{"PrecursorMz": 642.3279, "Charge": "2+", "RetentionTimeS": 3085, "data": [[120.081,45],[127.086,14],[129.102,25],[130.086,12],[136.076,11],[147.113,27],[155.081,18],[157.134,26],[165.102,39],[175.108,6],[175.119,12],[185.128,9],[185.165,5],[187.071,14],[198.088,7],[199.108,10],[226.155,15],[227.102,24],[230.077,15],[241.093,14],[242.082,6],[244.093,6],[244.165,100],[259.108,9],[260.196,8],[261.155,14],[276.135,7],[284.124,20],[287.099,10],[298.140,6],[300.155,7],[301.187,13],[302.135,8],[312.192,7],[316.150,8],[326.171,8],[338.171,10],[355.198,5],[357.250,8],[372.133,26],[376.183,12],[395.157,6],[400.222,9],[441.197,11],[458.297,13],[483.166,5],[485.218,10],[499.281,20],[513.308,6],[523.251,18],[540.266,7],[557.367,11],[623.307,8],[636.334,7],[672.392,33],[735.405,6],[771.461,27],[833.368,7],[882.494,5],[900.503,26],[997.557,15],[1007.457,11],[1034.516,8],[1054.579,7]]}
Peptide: [Carbamyl]-GEGPEVDVTLPK (confidence 99%)
Chemical formula: C55H90N14O21; Mass error: +0.6 ppm; Intensity explained: 47%; Bond coverage: 10 of 11; Species: Homo sapiens; Precursor neutral mass: 1282.641 Da; Order not fixed by the main ion series: G1-E2
Explained peaks: 147.113 -> y1 | 244.165 -> y2 | 357.250 -> y3 | 458.297 -> y4 | 557.367 -> y5 | 672.392 -> y6 | 771.461 -> y7 | 900.503 -> y8 | 997.557 -> y9 | 499.281 -> y9²⁺ | 1054.579 -> y10 | 230.077 -> b2 | 287.099 -> b3 | 129.102 -> y1-H2O | 130.086 -> y1-NH3 | 226.155 -> y2-H2O | 882.494 -> y8-H2O | 284.124 -> int(EGP) | 298.140 -> int(DVT-H2O) | 312.192 -> int(TLP) | 316.150 -> int(DVT) | 326.171 -> int(PEV) | 441.197 -> int(PEVD) | 540.266 -> int(PEVDV)

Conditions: The sample was taken from Homo sapiens. Recorded for this sample: clinical group: histologically normal; time: adult; material: CD4+ T cells; extract: basic reversed-phase peptide fractionation; method: basic reversed-phase fractionation, LTQ Orbitrap Elite; fraction: 22. The enzyme used for digestion was trypsin. Fragmentation by HCD.